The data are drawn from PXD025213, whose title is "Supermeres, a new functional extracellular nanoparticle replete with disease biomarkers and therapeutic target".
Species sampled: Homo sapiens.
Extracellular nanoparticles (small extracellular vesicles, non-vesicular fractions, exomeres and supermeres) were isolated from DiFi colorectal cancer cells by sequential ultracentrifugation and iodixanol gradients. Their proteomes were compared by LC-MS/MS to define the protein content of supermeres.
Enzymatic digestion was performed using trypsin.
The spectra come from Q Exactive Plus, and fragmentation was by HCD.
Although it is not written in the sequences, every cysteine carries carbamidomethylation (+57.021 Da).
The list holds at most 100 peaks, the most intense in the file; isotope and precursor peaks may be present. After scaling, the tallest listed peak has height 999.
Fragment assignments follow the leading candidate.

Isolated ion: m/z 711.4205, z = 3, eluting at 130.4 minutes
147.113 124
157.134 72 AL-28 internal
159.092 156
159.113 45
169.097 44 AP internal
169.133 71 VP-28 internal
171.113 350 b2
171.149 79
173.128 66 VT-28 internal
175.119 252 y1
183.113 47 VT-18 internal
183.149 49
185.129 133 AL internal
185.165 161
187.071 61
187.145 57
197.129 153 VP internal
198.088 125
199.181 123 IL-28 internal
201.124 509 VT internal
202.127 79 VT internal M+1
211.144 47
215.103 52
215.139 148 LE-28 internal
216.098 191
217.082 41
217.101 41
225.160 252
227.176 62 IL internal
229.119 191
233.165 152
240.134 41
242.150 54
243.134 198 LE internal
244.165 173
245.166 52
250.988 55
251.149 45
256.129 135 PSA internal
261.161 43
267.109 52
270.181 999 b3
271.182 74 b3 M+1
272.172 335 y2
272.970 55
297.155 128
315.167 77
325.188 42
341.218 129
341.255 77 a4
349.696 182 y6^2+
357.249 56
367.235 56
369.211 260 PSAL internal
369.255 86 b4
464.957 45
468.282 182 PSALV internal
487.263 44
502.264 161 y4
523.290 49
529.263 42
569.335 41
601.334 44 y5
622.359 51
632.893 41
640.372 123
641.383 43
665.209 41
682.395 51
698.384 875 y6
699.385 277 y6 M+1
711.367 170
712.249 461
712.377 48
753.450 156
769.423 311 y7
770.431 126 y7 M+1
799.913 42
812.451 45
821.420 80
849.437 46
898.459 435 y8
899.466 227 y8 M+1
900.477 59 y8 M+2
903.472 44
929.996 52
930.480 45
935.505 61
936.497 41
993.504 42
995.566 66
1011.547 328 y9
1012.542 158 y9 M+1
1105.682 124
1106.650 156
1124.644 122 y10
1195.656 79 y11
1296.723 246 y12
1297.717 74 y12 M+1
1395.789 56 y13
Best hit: GLVVPSALVTAILEAPVTEPR [0.99]
Precursor error: +6.8 ppm; Bonds covered: 15 of 20; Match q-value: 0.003; Protein's organism: Homo sapiens; Precursor neutral mass: 2131.240 Da